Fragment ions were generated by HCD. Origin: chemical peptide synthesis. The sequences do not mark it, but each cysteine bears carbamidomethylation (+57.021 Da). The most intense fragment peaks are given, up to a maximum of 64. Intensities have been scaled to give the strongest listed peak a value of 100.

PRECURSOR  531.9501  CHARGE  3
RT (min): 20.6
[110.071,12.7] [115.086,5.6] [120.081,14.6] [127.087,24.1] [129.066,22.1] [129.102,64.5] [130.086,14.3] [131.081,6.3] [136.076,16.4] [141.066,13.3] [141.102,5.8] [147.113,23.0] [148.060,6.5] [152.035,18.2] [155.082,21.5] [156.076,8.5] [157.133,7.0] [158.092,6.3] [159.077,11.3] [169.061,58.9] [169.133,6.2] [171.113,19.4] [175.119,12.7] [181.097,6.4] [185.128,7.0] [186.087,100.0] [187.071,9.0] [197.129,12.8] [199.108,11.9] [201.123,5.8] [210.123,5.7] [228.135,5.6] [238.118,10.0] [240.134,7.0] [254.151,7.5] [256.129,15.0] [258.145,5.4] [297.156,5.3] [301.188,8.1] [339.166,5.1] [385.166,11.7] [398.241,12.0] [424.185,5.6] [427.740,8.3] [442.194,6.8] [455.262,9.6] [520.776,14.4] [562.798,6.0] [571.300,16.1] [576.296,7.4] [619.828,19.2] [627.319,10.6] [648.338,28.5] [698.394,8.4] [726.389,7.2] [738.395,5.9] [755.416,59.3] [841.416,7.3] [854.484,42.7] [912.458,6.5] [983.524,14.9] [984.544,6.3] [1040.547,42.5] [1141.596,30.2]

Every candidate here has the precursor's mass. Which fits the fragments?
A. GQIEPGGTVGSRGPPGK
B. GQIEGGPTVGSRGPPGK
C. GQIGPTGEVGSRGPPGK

Answer C: GQIGPTGEVGSRGPPGK. Matched b and y ions by option: 11 for A, 11 for B and 16 for C.

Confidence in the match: 99%
Annotation: internal GP-CO = 127.087, y1-H2O = 129.102, y1-NH3 = 130.086, internal TG-CO = 131.081, internal TG-H2O = 141.066, y1 = 147.113, internal GP = 155.082, a2 = 158.092, internal TG = 159.077, b2-NH3 = 169.061, internal IG = 171.113, internal PT-H2O = 181.097, b2 = 186.087, internal GE = 187.071, internal PT = 199.108, y5²⁺ = 228.135, internal GPT-H2O = 238.118, internal GPT = 256.129, y3 = 301.188, b4-NH3 = 339.166, y4 = 398.241, y5 = 455.262, y11²⁺ = 520.776, y12²⁺ = 571.300, y13²⁺ = 619.828, y14²⁺ = 648.338, y7 = 698.394, y8-NH3 = 738.395, y8 = 755.416, y9 = 854.484, y10 = 983.524, y11 = 1040.547, y12 = 1141.596